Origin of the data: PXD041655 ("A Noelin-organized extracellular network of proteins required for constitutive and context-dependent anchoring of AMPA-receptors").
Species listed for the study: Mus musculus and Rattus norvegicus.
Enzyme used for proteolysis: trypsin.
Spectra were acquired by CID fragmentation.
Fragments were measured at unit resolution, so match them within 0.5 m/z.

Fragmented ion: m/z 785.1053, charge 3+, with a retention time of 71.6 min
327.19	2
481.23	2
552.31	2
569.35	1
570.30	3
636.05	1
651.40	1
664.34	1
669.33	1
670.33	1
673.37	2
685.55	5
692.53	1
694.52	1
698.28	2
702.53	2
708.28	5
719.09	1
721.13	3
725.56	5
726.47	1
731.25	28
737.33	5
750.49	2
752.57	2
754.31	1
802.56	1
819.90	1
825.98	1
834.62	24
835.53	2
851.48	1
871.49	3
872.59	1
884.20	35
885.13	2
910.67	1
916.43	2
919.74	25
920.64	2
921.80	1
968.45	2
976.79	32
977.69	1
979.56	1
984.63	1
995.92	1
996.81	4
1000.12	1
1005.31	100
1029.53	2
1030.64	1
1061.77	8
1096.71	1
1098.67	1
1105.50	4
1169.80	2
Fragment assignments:
1029.53 → y9
685.55 → y12^2
721.13 → y13^2
834.62 → y15^2
884.20 → y16^2
919.74 → y17^2
976.79 → y18^2
1005.31 → y19^2
1061.77 → y20^2
708.28 → y20^3
1105.50 → y21^2
737.33 → y21^3
731.25 → y21-H2O^3
570.30 → b7-NH3
1030.64 → y9+i
Peptide: GSSLGNAVNLAVLKLNEQGLLDK
Confidence: 99%
Alternatives: -
Matched intensity: 80%
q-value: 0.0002
Neutral mass: 2352.294 Da